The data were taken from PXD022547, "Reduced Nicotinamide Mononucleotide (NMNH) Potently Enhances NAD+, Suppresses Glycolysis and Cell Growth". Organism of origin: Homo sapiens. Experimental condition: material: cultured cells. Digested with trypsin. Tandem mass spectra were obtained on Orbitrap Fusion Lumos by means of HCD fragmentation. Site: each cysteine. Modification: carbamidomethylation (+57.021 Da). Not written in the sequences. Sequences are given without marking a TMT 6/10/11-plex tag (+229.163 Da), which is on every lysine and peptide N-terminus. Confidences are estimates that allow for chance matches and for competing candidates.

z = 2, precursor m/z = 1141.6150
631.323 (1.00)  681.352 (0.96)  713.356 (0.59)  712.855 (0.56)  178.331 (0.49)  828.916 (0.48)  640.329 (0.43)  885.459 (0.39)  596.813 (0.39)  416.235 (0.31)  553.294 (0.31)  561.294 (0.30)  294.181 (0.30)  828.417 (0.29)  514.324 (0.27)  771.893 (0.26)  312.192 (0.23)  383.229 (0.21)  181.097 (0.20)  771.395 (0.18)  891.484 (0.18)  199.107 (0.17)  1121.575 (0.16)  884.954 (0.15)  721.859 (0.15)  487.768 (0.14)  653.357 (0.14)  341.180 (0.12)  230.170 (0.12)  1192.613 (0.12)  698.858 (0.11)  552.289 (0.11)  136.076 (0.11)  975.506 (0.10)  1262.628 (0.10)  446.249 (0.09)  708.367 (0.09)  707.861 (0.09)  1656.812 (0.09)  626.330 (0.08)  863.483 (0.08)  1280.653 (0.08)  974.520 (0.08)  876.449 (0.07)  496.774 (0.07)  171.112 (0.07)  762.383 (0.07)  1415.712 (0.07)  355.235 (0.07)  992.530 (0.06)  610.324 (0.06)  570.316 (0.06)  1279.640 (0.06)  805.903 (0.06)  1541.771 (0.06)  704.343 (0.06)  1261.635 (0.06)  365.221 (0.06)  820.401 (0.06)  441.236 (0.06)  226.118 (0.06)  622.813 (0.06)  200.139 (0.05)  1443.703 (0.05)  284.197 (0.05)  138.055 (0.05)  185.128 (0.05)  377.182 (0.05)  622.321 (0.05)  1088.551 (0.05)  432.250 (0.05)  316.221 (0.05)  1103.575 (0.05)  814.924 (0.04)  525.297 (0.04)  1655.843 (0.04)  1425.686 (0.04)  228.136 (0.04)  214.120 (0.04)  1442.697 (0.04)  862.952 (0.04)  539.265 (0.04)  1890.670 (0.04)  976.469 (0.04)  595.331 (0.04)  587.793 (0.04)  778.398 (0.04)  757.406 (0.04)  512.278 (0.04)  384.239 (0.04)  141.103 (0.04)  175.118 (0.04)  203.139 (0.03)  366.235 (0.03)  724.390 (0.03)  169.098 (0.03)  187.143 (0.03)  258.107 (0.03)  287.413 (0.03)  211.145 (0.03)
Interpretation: ADHQPLTEASYVNLPTIAL
ID confidence: confident, 99%
Mods: only the fixed ones | Elemental formula: C100[13C]4H165N24[15N]O32 | Matched intensity: 73% | Observed mass: 2281.215 Da | Termini: one end was not made by the enzyme | Residues the ladder does not order: A1-D2, P15-T16, A18-L19
Fragment assignments:
Y immonium	136.076
PT-CO internal	171.112
PT-H2O internal	181.097
y2-H2O	185.128
PT internal	199.107
NL-CO internal	200.139
y2	203.139
PL internal	211.145
VN internal	214.120
QP internal	226.118
NL internal	228.136
whole tag	230.170
PLT-H2O internal	294.181
PLT internal	312.192
y3	316.221
YVN internal	377.182
PTIA internal	383.229
b2	416.235
PLTE internal	441.236
y5	514.324
a3	525.297
b3	553.294
b9++	596.813
b10-H2O++	631.323
b10++	640.329
a4	653.357
b4	681.352
b11-H2O++	712.855
b11-NH3++	713.356
b11++	721.859
b12-H2O++	762.383
b12++	771.395
b12++ iso1	771.893
b5	778.398
b13++	828.417
b13++ iso1	828.916
b14-NH3++	876.449
b14++	884.954
b6	891.484
b7-H2O	974.520
b7-NH3	975.506
b7	992.530
b8-H2O	1103.575
b8	1121.575
b9	1192.613
b10-H2O	1261.635
b10-NH3	1262.628
b10	1279.640
b10 iso1	1280.653
b11-NH3	1425.686
b11	1442.697
b11 iso1	1443.703
b12	1541.771
b13	1655.843